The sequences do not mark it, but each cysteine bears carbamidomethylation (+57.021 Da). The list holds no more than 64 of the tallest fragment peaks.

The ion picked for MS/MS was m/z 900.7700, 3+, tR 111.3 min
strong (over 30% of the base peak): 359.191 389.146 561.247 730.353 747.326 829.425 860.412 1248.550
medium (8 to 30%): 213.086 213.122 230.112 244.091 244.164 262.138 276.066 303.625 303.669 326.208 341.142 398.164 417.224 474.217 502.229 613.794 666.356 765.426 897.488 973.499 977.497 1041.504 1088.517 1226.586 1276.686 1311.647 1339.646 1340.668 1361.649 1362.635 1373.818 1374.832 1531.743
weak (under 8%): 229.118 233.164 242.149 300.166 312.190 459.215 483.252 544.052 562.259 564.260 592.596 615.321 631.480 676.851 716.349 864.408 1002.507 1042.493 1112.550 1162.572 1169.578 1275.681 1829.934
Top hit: IM(+15.99)RPTDVPDQGLLCDLLWSDPDK, probability 0.99
Bond coverage: 17 of 22
Precursor neutral mass: 2699.288 Da
Ion assignments:
213.086	internal PD
229.118	internal DL
244.091	internal DQ
262.138	y2
276.066	internal CD
341.142	internal PDQ
359.191	y3
389.146	internal LCD
398.164	internal PDQG
417.224	b3
474.217	y4
502.229	internal LLCD
561.247	y5
613.794	b11^2
615.321	b5
666.356	b6-64
730.353	b6
747.326	y6
765.426	b7-64
829.425	b7
860.412	y7
864.408	b15^2
973.499	y8
977.497	b17^2
1041.504	b9
1088.517	y9
1162.572	b20-18^2
1169.578	b10
1226.586	b11
1248.550	y10
1339.646	b12
1361.649	y11
1531.743	y13

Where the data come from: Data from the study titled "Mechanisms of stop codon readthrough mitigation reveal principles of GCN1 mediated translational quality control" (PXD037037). Species in the dataset: Caenorhabditis elegans and Homo sapiens. Cleaved with trypsin. Instrument = Q Exactive HF; fragmentation = HCD.